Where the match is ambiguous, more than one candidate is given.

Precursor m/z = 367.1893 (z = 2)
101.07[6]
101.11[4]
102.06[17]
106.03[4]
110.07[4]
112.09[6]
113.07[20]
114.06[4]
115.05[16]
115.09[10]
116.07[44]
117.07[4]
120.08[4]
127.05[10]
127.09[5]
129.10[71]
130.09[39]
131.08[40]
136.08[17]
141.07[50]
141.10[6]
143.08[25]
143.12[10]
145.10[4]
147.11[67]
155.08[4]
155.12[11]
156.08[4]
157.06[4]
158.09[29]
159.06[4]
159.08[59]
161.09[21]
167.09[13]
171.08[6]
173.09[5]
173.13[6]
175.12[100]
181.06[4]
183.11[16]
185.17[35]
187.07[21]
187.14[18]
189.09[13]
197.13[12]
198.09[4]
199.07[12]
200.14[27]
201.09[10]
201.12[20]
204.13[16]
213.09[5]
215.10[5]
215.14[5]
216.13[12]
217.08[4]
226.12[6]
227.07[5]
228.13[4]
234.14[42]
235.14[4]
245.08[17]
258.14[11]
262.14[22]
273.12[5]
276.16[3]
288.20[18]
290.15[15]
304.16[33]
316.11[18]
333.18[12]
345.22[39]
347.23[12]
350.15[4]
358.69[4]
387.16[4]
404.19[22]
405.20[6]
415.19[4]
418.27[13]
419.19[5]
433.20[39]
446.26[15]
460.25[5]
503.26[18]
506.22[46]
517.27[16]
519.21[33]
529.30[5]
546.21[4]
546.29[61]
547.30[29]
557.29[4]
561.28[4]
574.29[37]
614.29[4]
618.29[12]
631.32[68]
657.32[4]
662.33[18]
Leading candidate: ADEALSK
Confidence: secure, 99%
Modifications: none; Precursor mass error: -1.8 ppm; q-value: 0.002; Protein match: DNA mismatch repair protein Msh6 (Msh6, P54276); Location: 179-185; Observed mass: 732.364 Da
Fragment annotation: immonium K at 101.11, immonium E at 102.06, y1-H2O+ at 129.10, y1-NH3+ at 130.09, y1+ at 147.11, a2+ at 159.08, b2+ at 187.07, y4-NH3++ at 201.12, y2-H2O+ at 216.13, y2+ at 234.14, b3+ at 316.11, y3+ at 347.23, y4+ at 418.27, y5-H2O+ at 529.30, y5+ at 547.30, y6+ at 662.33

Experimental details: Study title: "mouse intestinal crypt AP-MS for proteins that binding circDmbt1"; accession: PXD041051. The sample was taken from Mus musculus. Sample details: material: intestinal crypt protein extract; treatment: circDmbt1 RNA probe pull-down; extract: biotin RNA probe pull-down eluate. The peptides result from digestion with trypsin. Acquisition details: instrument Q Exactive, fragmentation HCD.